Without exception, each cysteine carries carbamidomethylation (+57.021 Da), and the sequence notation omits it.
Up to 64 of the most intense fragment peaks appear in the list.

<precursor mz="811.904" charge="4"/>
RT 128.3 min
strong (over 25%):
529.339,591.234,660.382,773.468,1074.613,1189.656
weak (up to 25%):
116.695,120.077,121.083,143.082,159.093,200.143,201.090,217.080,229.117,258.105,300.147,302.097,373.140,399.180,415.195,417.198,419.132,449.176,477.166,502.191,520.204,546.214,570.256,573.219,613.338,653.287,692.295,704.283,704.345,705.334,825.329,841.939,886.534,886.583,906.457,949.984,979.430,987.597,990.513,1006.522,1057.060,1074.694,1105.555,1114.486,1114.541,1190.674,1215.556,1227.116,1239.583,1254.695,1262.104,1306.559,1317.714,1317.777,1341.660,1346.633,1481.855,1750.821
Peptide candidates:
1. AAFDDAIAELDTLSEDSYKDSTLIMQLLR | 0.99
Elemental formula: C141H226N34O51S
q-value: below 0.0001
Residues the ladder does not order: F3-D5, I7-L10, D16-Y18, T22-L23, Q26-R29
Explained peaks: 143.082 -> b(2); 217.080 -> int. DT; 229.117 -> int. LD; 302.097 -> int. DDA; 417.198 -> int. DTLS; 502.191 -> b(5)-H2O; 520.204 -> b(5); 529.339 -> y(4); 573.219 -> b(6)-H2O; 591.234 -> b(6); 660.382 -> y(5); 773.468 -> y(6); 841.939 -> y(14)(2+); 906.457 -> y(15)(2+); 949.984 -> y(16)(2+); 987.597 -> y(8); 1006.522 -> y(17)(2+); 1057.060 -> y(18)(2+); 1074.613 -> y(9); 1105.555 -> y(19)-H2O(2+); 1114.486 -> b(11)-H2O; 1114.541 -> y(19)(2+); 1189.656 -> y(10); 1215.556 -> b(12)-H2O; 1227.116 -> y(21)-NH3(2+); 1317.777 -> y(11); 1346.633 -> b(13)

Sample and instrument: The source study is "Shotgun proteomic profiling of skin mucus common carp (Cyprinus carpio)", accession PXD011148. Sample: Cyprinus carpio. Sample details: material: skin mucus; treatment: non-exposed control; group: non-exposed control. Enzyme used for proteolysis: trypsin. MS used: TripleTOF 5600.